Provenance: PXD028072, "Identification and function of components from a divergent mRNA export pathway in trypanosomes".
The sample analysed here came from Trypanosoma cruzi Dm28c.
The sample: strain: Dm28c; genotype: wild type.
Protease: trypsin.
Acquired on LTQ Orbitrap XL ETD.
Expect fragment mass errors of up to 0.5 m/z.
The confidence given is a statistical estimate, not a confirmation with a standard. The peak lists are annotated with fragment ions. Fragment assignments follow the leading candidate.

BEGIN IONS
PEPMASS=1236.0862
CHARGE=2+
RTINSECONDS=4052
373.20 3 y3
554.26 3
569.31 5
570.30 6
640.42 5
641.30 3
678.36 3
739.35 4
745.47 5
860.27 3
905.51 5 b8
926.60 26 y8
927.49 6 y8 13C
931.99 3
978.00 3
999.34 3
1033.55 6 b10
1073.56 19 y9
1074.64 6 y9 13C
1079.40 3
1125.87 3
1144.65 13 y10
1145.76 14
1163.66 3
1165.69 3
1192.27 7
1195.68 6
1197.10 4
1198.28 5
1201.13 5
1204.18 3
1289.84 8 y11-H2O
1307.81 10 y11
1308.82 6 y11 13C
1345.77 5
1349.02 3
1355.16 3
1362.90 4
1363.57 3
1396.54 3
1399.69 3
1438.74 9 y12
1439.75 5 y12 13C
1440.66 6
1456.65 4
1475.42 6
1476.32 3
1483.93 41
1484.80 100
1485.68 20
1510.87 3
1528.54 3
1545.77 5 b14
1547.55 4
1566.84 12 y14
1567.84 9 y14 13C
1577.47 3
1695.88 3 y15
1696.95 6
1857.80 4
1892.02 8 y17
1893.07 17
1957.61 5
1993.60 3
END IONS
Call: GFSC(cam)QPVEGAMYAFPTIELPEK
Match confidence: good
Close rivals: none in contention
Elemental formula: C112H167N25O34S2
Share of listed intensity explained: 31%
Bond coverage: 9 of 21
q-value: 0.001
From protein: Alanine aminotransferase (TCDM_05026, V5BJS7)
Location: 400-421
Residues whose order the peaks leave open: G1-Q5, P6-V7, G9-A10, P15-L19, P20-K22